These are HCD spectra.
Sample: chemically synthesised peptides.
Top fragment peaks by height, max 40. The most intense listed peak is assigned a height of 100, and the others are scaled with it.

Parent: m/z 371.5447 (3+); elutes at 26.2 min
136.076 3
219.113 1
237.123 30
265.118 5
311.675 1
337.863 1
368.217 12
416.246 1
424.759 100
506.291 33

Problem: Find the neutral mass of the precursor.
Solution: 1111.612 Da. Working: subtract the proton mass 1.00728 from the m/z, then multiply by 3.

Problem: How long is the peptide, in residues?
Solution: 8 residues long.

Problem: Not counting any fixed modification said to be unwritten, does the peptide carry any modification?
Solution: Nope.

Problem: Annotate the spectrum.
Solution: 311.675 y(4)²⁺, 368.217 y(5)²⁺ +I, 424.759 y(6)²⁺ +L, 506.291 y(7)²⁺ +Y, 337.863 y(7)³⁺, 265.118 b(2) +TY, 416.246 y(6)-NH3²⁺, 237.123 a(2), 136.076 imm Y

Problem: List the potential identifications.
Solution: {"TYLIRYQR": "99%"}